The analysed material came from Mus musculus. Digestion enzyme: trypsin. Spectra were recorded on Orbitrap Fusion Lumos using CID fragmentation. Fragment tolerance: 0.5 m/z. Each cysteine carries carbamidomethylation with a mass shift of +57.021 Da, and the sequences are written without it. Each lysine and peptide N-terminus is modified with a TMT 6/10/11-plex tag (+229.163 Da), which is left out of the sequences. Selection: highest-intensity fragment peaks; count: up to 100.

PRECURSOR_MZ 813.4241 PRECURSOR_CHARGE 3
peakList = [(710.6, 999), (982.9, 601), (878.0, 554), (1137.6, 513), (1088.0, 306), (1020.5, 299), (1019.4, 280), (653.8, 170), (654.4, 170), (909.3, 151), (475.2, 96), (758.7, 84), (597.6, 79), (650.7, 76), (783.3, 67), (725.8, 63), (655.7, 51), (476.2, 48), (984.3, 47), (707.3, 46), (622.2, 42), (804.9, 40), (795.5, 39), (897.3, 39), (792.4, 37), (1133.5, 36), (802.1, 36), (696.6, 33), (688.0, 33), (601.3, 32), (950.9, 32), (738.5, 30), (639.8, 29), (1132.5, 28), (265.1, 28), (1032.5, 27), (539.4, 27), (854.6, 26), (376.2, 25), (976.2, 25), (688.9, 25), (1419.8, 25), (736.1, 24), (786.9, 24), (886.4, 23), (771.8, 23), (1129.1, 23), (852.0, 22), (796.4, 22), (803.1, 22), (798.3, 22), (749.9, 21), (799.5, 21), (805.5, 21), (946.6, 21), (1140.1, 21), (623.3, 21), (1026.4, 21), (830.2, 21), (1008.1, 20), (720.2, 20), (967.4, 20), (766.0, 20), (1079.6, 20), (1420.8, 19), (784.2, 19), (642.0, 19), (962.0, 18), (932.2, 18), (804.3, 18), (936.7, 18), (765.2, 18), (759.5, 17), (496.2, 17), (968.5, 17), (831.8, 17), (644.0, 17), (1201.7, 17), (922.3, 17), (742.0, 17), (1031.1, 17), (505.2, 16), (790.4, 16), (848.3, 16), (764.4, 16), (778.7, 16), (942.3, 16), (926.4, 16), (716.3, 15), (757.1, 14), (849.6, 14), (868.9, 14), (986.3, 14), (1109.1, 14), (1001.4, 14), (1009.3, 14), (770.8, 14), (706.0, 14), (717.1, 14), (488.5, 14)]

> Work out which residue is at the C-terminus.
M, that is, methionine.

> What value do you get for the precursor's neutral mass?
2437.250 Da; that is (m/z − 1.00728) times 3.

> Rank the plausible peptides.
* HEPVGVCGQIIPWNFPLVM[Oxidation] (0.99)

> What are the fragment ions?
| m/z | ion |
|---|---|
| 710.6 | b11 2+ |
| 982.9 | b15 2+ |
| 1088.0 | b17 2+ |
| 1019.4 | y8 |
| 653.8 | b10 2+ |
| 909.3 | b14 2+ |
| 475.2 | y4 |
| 758.7 | b12 2+ |
| 622.2 | y5 |
| 1132.5 | y9 |
| 265.1 | y2 |
| 1419.8 | b11 |
| 852.0 | b13 2+ |
| 623.3 | y5 13C |
| 1420.8 | b11 13C |

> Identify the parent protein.
Aldehyde dehydrogenase X, mitochondrial (Aldh1b1, Q9CZS1), residues 175 to 193.

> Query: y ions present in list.
y2, y4, y5, y8 and y9.